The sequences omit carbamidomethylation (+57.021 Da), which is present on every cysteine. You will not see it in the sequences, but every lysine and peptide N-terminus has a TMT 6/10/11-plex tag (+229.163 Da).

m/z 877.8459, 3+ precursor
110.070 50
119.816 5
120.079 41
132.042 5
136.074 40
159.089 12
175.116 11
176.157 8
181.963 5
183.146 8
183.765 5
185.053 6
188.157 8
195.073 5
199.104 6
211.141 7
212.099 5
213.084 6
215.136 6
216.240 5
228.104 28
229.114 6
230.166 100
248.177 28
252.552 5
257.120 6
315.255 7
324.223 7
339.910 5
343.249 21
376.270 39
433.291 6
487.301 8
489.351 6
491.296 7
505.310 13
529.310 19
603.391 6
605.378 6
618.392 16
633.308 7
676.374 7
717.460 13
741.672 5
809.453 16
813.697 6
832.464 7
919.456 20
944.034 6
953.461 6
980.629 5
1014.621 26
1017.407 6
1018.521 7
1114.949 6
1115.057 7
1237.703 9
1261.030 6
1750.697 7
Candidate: IADFQDVLKEPSIVLEK
Reliability: confident, 99%
PTMs: only the fixed ones; Monoisotopic mass: 2630.5503 Da; Mass error: -13.1 ppm; Share of listed intensity explained: 47%; Bonds covered: 10 of 16; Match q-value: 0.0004; Protein match: TBC1 domain family member 13 (Tbc1d13, Q8R3D1); Position in protein: 9-25
Annotated peaks:
  376.270 y(1)
  505.310 y(2)
  618.392 y(3)
  717.460 y(4)
  1014.621 y(7)
  343.249 b(1)
  529.310 b(3)
  676.374 b(4)
  919.456 b(6)
  1018.521 b(7)
  809.453 b(10)++
  487.301 y(2)-H2O
  315.255 a(1)
  120.079 imm F
  230.166 intact tag

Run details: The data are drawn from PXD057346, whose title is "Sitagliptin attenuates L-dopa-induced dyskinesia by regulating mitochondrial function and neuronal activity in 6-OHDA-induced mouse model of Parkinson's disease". The analysed material came from Mus musculus. Sample conditions: run type: fraction series; material: striatum; mixed conditions: vehicle + L-dopa and sitagliptin + L-dopa; fraction: fraction 11. The enzyme used for digestion was trypsin. How were the spectra acquired? On Orbitrap Exploris 240, using HCD.